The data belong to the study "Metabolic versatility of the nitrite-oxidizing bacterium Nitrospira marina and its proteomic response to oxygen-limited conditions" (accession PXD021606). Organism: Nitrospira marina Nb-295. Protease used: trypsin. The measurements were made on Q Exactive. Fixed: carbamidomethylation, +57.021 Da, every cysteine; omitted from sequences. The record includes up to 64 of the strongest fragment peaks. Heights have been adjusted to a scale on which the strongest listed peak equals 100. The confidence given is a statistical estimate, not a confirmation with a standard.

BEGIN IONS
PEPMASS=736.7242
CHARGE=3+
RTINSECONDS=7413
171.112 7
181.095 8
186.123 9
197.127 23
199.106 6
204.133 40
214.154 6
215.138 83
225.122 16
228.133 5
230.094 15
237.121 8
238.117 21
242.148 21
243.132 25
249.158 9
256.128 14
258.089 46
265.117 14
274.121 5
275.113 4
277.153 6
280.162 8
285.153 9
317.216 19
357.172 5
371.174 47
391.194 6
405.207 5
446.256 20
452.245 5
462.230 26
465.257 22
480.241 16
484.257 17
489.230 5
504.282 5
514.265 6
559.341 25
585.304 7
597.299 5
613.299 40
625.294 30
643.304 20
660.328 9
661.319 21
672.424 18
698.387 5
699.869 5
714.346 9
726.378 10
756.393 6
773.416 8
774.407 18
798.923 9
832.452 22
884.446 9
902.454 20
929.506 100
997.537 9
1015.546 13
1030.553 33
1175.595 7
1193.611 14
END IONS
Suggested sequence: EIGPTYLQLYTPCILEIGK
ID confidence: 0.50
Not ruled out: EIGPTYIQLYTPCILEIGK (confidence 0.50)
Observed mass: 2207.151 Da
Assignments (first sequence):
IG internal	171.112
PT-18 internal	181.095
y2-18	186.123
PT internal	199.106
y2	204.133
LQ-28 internal	214.154
a2	215.138
b2-18	225.122
PC-28 internal	230.094
TY-28 internal	237.121
GPT-18 internal	238.117
LQ internal	242.148
b2	243.132
YL-28 internal	249.158
GPT internal	256.128
PC internal	258.089
TY internal	265.117
CI internal	274.121
YL internal	277.153
y3	317.216
PCI internal	371.174
YLQ internal	405.207
y4	446.256
y8^2+	465.257
b5-18	480.241
PCIL internal	484.257
y5	559.341
PCILE internal	613.299
b6-18	643.304
b6	661.319
y6	672.424
PCILEI internal	726.378
b7-18	756.393
y7	832.452
b8-18	884.446
b8	902.454
y8	929.506
b9-18	997.537
b9	1015.546
y9	1030.553
y10-18	1175.595
y10	1193.611